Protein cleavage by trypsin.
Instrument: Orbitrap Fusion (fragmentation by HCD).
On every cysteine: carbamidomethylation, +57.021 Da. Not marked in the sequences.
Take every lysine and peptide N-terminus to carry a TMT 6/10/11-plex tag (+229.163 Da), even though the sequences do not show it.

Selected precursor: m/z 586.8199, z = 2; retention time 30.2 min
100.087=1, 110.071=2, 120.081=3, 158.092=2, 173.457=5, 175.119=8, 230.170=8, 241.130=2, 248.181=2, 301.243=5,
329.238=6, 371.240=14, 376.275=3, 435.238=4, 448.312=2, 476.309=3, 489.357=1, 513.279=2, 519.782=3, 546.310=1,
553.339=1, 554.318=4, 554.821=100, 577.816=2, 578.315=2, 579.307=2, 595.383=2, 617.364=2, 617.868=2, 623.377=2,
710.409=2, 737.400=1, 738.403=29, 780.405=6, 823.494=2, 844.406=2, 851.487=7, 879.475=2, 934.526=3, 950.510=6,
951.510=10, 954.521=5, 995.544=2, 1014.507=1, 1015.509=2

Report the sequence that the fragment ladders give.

With m/z 586.8199 and charge 2+, the precursor has a neutral mass of 1171.625 Da.

y-ion ladder, read starting at the C-terminus, from H2O plus a proton (19.018):
y1 175.119: +156.101 = R
y3 435.238: +260.119 = a gap (could be L/I + M(+15.99), or P + Y, in either order)
y(n) 844.406: +409.168 = a stretch of undetermined residues
From the final y ion to the full peptide (MH+): 328.23 = V with the terminal +229.16

b series, N-terminal end first, starting from the mass of a proton (1.007):
b1 329.238: +328.231 = V with the terminal +229.16
b2 476.309: +147.071 = F
b3 623.377: +147.068 = F
b4 738.403: +115.026 = D
b5 851.487: +113.084 = L/I
Last b -> MH+ - H2O (whole peptide): 303.13 = a gap (could be M(+15.99) + R, in either order)

b 851.487 plus y 175.119 differs from the neutral mass plus two protons by 147.03 = M(+15.99)

It matches VFFDLM(+15.99)R, which is 1171.626 Da by calculation. The ladders do not distinguish L from I.

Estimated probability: 99%
Identified fragments: 175.12 = y1; 435.24 = y3; 844.41 = y6; 329.24 = b1; 476.31 = b2; 623.38 = b3; 738.40 = b4; 851.49 = b5; 158.09 = y1-NH3; 371.24 = y3-CH4SO; 780.41 = y6-CH4SO; 934.53 = b6-CH4SO; 301.24 = a1; 448.31 = a2; 595.38 = a3; 710.41 = a4; 823.49 = a5; 554.82 = precursor-CH4SO++; 577.82 = precursor-H2O++; 120.08 = imm(F); 230.17 = cleaved tag; 578.32 = precursor-H2O++ 13C